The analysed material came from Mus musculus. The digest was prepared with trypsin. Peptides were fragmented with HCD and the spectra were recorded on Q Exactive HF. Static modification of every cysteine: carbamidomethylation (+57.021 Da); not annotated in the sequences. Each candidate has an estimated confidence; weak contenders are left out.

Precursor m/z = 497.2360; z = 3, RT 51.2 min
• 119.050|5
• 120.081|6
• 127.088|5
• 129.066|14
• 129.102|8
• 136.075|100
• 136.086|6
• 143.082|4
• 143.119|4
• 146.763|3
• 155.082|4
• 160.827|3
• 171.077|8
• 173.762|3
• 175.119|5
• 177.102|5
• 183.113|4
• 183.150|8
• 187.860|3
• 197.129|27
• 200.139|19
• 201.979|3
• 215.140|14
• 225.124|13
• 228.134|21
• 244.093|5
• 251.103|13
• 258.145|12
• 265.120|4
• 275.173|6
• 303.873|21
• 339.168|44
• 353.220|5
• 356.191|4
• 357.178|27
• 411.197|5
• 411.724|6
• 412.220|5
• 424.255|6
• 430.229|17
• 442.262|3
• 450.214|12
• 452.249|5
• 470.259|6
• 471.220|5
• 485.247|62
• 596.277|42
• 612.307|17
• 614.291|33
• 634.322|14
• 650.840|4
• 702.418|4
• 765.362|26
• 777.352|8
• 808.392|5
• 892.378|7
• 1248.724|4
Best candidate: EINLQDYEGH[Oxidation]QK (0.75)
Measured neutral mass: 1488.686 Da
Marked peaks:
129.102 → y1-H2O
136.075 → immonium Y
200.139 → internal IN-CO
215.140 → a2
225.124 → b2-H2O
228.134 → internal IN
244.093 → internal QD
258.145 → y2-NH3
275.173 → y2
339.168 → b3-H2O
356.191 → internal NLQ
357.178 → b3
411.197 → y3-NH3
452.249 → b4-H2O
470.259 → b4
471.220 → internal NLQD
485.247 → y4
596.277 → y5-H2O
614.291 → y5
777.352 → y6
892.378 → y7